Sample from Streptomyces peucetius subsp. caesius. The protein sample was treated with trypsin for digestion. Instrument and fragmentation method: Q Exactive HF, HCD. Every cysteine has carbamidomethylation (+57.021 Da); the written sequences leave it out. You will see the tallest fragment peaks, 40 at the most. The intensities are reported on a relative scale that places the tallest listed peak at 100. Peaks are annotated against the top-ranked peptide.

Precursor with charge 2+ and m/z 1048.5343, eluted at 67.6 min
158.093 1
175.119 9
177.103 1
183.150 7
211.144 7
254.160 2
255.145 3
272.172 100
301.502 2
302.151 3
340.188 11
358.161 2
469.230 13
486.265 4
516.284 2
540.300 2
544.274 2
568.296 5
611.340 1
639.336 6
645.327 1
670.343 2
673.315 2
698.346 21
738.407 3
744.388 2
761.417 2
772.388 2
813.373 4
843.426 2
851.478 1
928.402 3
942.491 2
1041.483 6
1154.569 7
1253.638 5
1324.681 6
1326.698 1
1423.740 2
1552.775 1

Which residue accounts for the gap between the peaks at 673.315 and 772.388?
Subtraction gives 99.073, which matches the residue mass of valine (V) (99.068).

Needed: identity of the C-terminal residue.
Arginine [R].

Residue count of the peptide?
It has 19 residues.

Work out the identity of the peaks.
175.12,y1
272.17,y2
486.27,y4
698.35,y6
813.37,y7
928.40,y8
1041.48,y9
1154.57,y10
1253.64,y11
1324.68,y12
1423.74,y13
1552.78,y14
302.15,b3
544.27,b5
673.32,b6
772.39,b7
843.43,b8
942.49,b9
158.09,y1-NH3
254.16,y2-H2O
255.15,y2-NH3
177.10,a2
516.28,a5
645.33,a6
744.39,a7
183.15,PL-CO internal
211.14,PL internal
340.19,PLE internal
358.16,EEV internal
469.23,PLEE internal
568.30,PLEEV internal
639.34,PLEEVA internal

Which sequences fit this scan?
GFPLEEVAVLLDDPDVDPR (0.99)

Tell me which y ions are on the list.
y1, y2, y4, y6, y7, y8, y9, y10, y11, y12, y13 and y14.